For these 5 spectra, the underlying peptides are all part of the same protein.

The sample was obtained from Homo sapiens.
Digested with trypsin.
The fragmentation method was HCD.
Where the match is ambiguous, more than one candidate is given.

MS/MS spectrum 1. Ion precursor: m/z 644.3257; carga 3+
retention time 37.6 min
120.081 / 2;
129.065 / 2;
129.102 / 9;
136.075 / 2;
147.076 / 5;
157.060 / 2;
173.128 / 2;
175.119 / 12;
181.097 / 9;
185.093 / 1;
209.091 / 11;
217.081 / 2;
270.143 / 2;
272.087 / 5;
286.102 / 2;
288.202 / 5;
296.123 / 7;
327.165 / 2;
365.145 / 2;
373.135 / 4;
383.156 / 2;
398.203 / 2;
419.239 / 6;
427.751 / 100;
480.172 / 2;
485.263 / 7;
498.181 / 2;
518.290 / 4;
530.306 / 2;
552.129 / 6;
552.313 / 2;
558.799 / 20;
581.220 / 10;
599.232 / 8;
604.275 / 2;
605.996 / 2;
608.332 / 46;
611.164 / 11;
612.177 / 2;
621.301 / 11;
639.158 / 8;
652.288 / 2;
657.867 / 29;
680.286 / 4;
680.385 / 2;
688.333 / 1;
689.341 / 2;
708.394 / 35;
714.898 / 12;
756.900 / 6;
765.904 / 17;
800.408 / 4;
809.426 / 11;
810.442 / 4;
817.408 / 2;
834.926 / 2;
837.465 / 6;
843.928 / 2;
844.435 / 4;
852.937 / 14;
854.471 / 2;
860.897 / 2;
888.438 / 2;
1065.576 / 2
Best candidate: EPSSDTVVFDPARGQAVR
Match probability: 0.99
Fragment assignments: immonium F = 120.08; y1 = 175.12; internal PS = 185.09; b2-18 = 209.09; internal DT = 217.08; b3-18 = 296.12; b4-18 = 383.16; y8-17^2+ = 419.24; y8^2+ = 427.75; y9^2+ = 485.26; b5-18 = 498.18; y5 = 530.31; y10^2+ = 558.80; b6-18 = 599.23; y11^2+ = 608.33; y12^2+ = 657.87; y13^2+ = 708.39; y14-18^2+ = 756.90; y14^2+ = 765.90; y15-18^2+ = 800.41; y15^2+ = 809.43; y8-17 = 837.47; y16-18^2+ = 843.93; y16^2+ = 852.94

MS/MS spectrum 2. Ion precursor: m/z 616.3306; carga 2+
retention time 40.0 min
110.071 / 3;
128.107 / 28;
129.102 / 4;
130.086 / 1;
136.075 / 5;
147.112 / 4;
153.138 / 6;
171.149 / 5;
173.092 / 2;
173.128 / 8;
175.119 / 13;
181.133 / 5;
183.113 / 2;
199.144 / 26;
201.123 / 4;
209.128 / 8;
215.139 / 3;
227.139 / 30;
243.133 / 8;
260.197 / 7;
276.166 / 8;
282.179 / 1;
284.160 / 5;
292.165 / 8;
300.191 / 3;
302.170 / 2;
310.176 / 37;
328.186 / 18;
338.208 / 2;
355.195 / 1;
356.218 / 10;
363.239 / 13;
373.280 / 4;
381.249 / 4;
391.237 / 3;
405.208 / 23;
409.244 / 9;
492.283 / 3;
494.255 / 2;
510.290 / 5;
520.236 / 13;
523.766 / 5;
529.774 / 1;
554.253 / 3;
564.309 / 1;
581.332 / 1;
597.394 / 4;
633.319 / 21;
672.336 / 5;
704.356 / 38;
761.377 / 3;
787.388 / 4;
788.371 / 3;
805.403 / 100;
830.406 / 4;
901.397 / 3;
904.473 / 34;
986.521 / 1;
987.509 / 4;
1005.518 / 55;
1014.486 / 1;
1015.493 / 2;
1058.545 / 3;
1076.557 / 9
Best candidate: (ac)-LATVTALDTER
Match probability: 0.99
Fragment assignments: a1 = 128.11; internal AT = 173.09; internal TV-28 = 173.13; y1 = 175.12; internal TV-18 = 183.11; a2 = 199.14; internal TV = 201.12; b2-18 = 209.13; b2 = 227.14; internal TVT-18 = 284.16; a3 = 300.19; internal TVT = 302.17; b3-18 = 310.18; b3 = 328.19; y3 = 405.21; b4-18 = 409.24; y9-18^2+ = 494.26; b5-18 = 510.29; y4 = 520.24; y10-18^2+ = 529.77; b6-18 = 581.33; y5 = 633.32; y6 = 704.36; y7-18 = 787.39; y7-17 = 788.37; y7 = 805.40; y8 = 904.47; y9-18 = 987.51; y9 = 1005.52; y10-18 = 1058.55; y10 = 1076.56

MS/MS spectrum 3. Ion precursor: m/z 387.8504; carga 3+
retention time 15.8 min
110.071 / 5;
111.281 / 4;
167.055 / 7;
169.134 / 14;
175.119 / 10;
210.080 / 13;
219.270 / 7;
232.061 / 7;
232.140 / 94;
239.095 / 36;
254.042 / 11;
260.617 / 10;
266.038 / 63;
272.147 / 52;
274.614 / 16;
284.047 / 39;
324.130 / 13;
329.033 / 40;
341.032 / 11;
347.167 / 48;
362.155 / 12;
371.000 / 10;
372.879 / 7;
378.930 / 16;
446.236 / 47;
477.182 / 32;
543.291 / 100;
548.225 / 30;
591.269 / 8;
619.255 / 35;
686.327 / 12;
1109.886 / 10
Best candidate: SHHDAAPVDGR
Match probability: 0.99
Fragment assignments: immonium H = 110.07; y1 = 175.12; y2 = 232.14; b4^2+ = 239.10; y5^2+ = 272.15; b5^2+ = 274.61; internal HDA = 324.13; y3 = 347.17; b3 = 362.16; y4 = 446.24; b4 = 477.18; y5 = 543.29; b5 = 548.23; b6 = 619.26

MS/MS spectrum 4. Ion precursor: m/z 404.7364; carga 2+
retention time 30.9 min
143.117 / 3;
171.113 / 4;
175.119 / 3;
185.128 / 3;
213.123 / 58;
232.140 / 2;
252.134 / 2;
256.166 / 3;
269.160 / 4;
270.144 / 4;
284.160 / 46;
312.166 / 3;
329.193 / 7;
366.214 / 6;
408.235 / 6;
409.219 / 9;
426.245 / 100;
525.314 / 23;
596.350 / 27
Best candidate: (ac)-AVAVPPGR
Match probability: 0.99
Fragment assignments: internal VA-28 = 143.12; internal VA = 171.11; y1 = 175.12; a2 = 185.13; b2 = 213.12; y2 = 232.14; internal PPG = 252.13; a3 = 256.17; b3 = 284.16; y3-17 = 312.17; y3 = 329.19; y4-18 = 408.24; y4-17 = 409.22; y4 = 426.25; y5 = 525.31; y6 = 596.35

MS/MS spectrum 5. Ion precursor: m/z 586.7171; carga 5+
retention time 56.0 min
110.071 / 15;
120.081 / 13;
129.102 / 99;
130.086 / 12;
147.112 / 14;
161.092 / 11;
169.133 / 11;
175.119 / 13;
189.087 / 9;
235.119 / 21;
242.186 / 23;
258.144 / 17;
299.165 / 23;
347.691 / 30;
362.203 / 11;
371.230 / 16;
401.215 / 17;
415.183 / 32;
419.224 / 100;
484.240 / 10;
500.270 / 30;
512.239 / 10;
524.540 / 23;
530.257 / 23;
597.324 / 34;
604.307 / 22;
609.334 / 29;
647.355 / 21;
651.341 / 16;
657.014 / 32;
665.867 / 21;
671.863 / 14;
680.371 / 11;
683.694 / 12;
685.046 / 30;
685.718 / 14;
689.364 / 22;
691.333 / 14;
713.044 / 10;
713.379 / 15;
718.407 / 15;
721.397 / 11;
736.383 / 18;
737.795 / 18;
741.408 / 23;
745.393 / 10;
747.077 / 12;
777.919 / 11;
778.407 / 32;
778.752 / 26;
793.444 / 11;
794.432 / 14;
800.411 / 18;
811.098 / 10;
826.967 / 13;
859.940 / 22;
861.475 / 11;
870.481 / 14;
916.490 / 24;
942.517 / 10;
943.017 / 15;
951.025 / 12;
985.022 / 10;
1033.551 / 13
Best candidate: IKEEPPVAPHLMEQLARLVSSGQGSQK
Match probability: 0.99
Fragment assignments: immonium H = 110.07; y1-18 = 129.10; y1-17 = 130.09; y1 = 147.11; internal PH = 235.12; b2 = 242.19; y2-17 = 258.14; b5^2+ = 299.17; b6^2+ = 347.69; y3 = 362.20; b3 = 371.23; y4-18 = 401.22; y4 = 419.22; internal KEEP = 484.24; b4 = 500.27; y5-17 = 530.26; b5 = 597.32; y6 = 604.31; y12^2+ = 609.33; b17^3+ = 647.36; y18^3+ = 657.01; y13^2+ = 665.87; b12^2+ = 671.86; b18^3+ = 685.05; y19^3+ = 689.36; y7 = 691.33; y20^3+ = 713.04; y20^3+ isotope = 713.38; y14-17^2+ = 721.40; b13^2+ = 736.38; b20^3+ = 747.08; y22^3+ = 778.41; b7 = 793.44; y15^2+ = 794.43; b14^2+ = 800.41; y16^2+ = 859.94; y17^2+ = 916.49; y18^2+ = 985.02; y19^2+ = 1033.55

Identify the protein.
Kelch domain-containing protein 9 (KLHDC9, Q8NEP7).

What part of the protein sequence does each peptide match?
AVAVPPGR (2-9), EPSSDTVVFDPARGQAVR (53-70), SHHDAAPVDGR (80-90), LATVTALDTER (104-114), IKEEPPVAPHLMEQLARLVSSGQGSQK (228-254).

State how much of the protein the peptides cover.
Sequence coverage: 75/349 residues, 21%.